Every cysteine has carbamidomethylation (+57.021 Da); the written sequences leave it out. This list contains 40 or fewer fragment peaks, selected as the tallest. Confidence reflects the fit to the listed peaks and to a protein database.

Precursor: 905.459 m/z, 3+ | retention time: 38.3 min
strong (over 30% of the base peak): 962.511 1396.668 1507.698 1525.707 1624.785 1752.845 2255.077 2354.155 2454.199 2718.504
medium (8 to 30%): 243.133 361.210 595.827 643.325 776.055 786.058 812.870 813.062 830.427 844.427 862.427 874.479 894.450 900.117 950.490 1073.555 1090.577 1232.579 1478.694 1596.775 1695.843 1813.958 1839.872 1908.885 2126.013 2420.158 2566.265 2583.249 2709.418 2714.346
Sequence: ITQIEHEVSSSGQEVQSSAKEVTQL
Chance of being right: 90%
Mods: none | Calculated monoisotopic mass: 2713.3406 Da | Backbone bonds with an ion: 10 of 24 | From protein: Keratin, type I cytoskeletal 9 (KRT9, P35527) | Peptide ends: one end was not made by the enzyme | Residues whose order the peaks leave open: I1-V8, S9-Q13, S18-K20, T23-Q24
Explained peaks:
ion	m/z
b21	2255.077
b14	1525.707
b15	1624.785
b22	2354.155
b16	1752.845
b14-H2O	1507.698
y9	962.511
b13	1396.668
b8	950.490
precursor	2714.346
y10-NH3	1073.555
y10	1090.577
b24	2583.249
b24-NH3	2566.265
b18-H2O	1908.885
b17	1839.872
b20	2126.013
y3	361.210
y16-H2O++	830.427
a15	1596.775
y2-NH3	243.133

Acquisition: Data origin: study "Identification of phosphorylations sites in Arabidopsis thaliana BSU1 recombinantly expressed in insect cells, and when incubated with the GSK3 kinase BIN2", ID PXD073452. The sample was obtained from Arabidopsis thaliana. Proteins were digested with chymotrypsin.